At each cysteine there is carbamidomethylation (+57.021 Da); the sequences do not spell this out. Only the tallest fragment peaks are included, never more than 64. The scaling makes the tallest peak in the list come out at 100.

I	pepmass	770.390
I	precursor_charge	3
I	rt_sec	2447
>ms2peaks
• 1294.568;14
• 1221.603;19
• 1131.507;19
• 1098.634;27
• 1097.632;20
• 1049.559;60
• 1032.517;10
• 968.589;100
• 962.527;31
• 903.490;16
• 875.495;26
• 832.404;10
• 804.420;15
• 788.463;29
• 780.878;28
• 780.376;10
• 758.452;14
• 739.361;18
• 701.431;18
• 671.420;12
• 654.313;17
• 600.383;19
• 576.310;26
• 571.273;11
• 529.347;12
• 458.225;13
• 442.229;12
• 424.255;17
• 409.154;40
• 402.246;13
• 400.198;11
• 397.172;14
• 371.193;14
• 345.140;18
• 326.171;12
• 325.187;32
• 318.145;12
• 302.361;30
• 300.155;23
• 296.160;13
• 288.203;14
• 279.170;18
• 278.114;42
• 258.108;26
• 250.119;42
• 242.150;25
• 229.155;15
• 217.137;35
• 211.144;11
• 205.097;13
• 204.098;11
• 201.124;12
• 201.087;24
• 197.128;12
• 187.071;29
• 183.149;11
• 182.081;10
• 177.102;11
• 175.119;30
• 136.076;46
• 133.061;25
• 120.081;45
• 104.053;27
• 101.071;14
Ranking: {"NYMPVQVGEEISSSSTAQIIR": "99%"}
PTMs: none
Elemental formula: C98H161N27O35S
Calculated monoisotopic mass: 2308.1369 Da
Share of listed intensity explained: 36%
Bonds covered: 12 of 20
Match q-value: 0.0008
Measured neutral mass: 2308.148 Da
Order taken from the database: N1-Y2, P4-V7, G8-I11, Q18-I19
Peak identities: [(175.119, "y1"), (288.203, "y2"), (529.347, "y4"), (600.383, "y5"), (701.431, "y6"), (788.463, "y7"), (875.495, "y8"), (962.527, "y9"), (1049.559, "y10"), (278.114, "b2"), (409.154, "b3"), (832.404, "b7"), (250.119, "a2"), (325.187, "int. PVQ"), (424.255, "int. PVQV"), (101.071, "imm(Q)"), (104.053, "imm(M)"), (136.076, "imm(Y)")]

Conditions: Biological source: Legionella pneumophila. The digesting enzyme was trypsin. How were the spectra acquired? On Q Exactive, using HCD.